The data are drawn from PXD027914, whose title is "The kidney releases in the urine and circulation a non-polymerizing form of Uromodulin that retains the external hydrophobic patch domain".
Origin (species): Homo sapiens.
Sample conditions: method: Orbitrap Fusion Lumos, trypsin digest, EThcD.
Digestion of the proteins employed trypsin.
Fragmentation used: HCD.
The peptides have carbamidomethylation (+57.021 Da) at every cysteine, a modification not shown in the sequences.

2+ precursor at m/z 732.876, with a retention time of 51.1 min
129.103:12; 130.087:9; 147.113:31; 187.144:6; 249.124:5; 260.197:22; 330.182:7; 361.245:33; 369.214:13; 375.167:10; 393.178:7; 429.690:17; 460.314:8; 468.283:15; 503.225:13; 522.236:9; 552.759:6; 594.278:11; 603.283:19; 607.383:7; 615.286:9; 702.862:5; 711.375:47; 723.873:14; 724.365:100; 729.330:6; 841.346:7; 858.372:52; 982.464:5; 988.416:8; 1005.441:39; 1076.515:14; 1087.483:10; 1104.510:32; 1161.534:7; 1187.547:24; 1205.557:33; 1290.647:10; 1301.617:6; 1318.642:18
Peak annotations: -
Interpretation: unknown